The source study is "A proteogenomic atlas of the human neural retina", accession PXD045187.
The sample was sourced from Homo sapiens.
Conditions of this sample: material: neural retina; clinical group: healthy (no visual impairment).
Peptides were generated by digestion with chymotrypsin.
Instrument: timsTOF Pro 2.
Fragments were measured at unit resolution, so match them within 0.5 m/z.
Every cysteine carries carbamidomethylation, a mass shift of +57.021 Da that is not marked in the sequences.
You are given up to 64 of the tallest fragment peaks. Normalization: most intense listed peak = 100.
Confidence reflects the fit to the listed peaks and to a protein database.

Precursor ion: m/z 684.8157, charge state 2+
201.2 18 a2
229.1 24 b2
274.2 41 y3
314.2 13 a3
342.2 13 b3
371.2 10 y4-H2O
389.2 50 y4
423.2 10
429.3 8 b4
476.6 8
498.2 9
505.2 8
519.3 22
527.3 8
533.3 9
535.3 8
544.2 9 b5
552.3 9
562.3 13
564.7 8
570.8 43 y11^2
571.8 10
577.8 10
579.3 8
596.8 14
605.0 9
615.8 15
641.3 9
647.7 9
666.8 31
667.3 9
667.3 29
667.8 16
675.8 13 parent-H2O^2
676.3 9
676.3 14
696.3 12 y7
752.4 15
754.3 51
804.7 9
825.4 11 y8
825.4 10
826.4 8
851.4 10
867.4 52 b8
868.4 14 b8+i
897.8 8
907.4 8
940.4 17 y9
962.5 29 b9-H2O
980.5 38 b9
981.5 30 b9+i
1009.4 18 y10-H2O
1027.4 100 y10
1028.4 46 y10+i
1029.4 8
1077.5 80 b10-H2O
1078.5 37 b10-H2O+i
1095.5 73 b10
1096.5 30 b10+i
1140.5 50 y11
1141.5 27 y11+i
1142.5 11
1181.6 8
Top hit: EVISDEHGIDPTG
Estimated probability: 0.99
Calculated mass: 1367.6205 Da
Share of listed intensity explained: 67%
Bonds covered: 8 of 12
Observed mass: 1367.617 Da
Peptide ends: one end was not made by the enzyme